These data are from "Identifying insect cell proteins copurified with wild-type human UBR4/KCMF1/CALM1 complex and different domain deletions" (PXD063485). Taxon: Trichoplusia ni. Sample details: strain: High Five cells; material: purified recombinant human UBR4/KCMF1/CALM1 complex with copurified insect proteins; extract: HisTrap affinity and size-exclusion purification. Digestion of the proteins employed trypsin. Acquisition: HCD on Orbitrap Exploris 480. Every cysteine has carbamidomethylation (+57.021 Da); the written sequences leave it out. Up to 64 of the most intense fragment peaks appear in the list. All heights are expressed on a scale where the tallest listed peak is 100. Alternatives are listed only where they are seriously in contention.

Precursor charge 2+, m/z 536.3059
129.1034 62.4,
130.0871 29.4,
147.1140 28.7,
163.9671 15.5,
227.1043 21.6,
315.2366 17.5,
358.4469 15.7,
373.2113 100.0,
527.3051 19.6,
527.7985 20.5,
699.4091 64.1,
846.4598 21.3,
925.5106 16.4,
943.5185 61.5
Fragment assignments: 129.1034 = y1-H2O | 130.0871 = y1-NH3 | 147.1140 = y1 | 227.1043 = int. PE | 373.2113 = y3 | 527.3051 = precursor-H2O++ | 527.7985 = precursor-NH3++ | 699.4091 = b7 | 846.4598 = y8 | 925.5106 = b9 | 943.5185 = y9
Sequences that fit:
1. KPSVTSVPEK, probability 0.90
Chemical formula: C47H82N12O16 | Explained intensity: 90% | Bonds covered: 4 of 9 | Protein match: Conserved oligomeric Golgi complex subunit 3 (LOC113496363, A0A7E5VSN1) | Location: 806-815 | Organism: Trichoplusia ni | Order not shown by the fragments: S3-V7, P8-E9